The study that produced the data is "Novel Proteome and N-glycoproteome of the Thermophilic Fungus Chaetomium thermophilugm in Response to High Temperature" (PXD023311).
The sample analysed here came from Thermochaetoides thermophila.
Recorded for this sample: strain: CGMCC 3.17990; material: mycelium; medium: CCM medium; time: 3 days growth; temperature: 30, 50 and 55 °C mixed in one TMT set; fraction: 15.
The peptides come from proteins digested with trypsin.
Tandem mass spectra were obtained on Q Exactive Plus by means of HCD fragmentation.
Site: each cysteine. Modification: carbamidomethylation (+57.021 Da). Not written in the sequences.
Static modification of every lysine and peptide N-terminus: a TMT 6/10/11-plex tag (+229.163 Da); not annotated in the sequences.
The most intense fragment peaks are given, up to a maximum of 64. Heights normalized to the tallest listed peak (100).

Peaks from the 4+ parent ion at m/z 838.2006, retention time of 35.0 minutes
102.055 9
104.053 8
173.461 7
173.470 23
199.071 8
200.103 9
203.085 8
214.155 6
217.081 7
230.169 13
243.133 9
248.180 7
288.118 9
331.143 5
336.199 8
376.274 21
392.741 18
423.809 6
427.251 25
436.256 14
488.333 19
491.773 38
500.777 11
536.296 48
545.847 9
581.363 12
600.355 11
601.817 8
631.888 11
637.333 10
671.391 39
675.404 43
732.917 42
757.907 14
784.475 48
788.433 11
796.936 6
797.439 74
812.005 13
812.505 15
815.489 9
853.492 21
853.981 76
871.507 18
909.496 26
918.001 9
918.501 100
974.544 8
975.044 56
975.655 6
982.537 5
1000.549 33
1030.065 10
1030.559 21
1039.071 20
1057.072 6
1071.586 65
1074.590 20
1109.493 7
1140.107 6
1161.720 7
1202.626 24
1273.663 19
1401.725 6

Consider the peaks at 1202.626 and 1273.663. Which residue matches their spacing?
Taking the difference yields 71.037, in agreement with alanine (A), residue mass 71.037.

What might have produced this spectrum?
IEQALSEAMAQLEIEDSTADELKK, 99%

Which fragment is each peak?
918.501: y12(2+) | 853.981: y11(2+) | 797.439: y10(2+) | 1071.586: b8 | 975.044: y13(2+) | 784.475: b5 | 675.404: y8(2+) | 732.917: y9(2+) | 671.391: b4 | 1000.549: b7 | 909.496: y12-H2O(2+) | 1202.626: b9 | 853.492: b6-H2O | 1030.559: y14-NH3(2+) | 376.274: y1 | 1074.590: y15(2+) | 1039.071: y14(2+) | 1273.663: b10 | 488.333: y4(2+) | 871.507: b6 | 230.169: cleaved tag | 581.363: y6(2+) | 600.355: b3 | 788.433: y10-H2O(2+) | 631.888: y7(2+) | 1030.065: y14-H2O(2+) | 102.055: immonium E | 200.103: int(QA) | 243.133: int(LE) | 288.118: int(SEA) | 545.847: y5(2+) | 199.071: int(SE-H2O) | 104.053: immonium M | 203.085: int(AM) | 217.081: int(SE) | 1161.720: y6 | 1140.107: y16(2+) | 1401.725: b11 | 975.655: y4 | 423.809: y3(2+) | 982.537: b7-H2O | 331.143: int(MAQ)

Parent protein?
Ribosome-associated molecular chaperone SSB1 (SSB1, G0SCU5, Chaetomium thermophilum), residues 575 to 598.

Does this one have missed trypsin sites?
The peptide has 1, after K23.

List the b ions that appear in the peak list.
b3, b4, b5, b6, b7, b8, b9, b10 and b11.